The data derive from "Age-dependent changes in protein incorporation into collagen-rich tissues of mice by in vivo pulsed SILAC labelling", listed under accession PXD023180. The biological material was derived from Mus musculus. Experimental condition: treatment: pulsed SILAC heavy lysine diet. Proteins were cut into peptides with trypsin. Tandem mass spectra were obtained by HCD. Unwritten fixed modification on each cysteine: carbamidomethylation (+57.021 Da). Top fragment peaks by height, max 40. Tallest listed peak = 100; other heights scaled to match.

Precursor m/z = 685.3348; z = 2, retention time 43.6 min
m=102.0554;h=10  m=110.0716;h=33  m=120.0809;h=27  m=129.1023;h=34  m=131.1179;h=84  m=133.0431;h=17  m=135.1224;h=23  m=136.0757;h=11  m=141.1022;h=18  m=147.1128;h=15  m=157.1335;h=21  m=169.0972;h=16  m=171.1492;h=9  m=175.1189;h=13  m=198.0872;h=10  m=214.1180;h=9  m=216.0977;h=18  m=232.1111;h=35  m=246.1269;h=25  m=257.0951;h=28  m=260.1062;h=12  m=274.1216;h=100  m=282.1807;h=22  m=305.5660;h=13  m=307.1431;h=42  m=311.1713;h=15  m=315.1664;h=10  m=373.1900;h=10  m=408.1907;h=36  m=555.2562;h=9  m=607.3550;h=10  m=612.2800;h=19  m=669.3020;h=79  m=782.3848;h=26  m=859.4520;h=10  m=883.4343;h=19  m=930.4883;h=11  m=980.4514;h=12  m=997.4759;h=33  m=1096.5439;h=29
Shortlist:
* LCVNTIGGFTCK (prob. 75%)
* LCVNTLGGFTCK (prob. 20%)
I/L variants: identical fragment masses.
Fragment annotation, assuming the first: b(2) 274.12, y(6) 669.30, y(2) 307.14, y(3) 408.19, int(CV-CO) 232.11, y(1)-H2O 129.10, y(9) 997.48, y(10) 1096.54, immonium F 120.08, y(7) 782.38, a(2) 246.13, y(5) 612.28, y(8) 883.43, int(NT) 216.10, immonium C(cam) 133.04, y(1) 147.11, int(CV) 260.11, y(9)-NH3 980.45, b(3) 373.19, int(NT-H2O) 198.09, int(VNT) 315.17, y(4) 555.26, int(VN) 214.12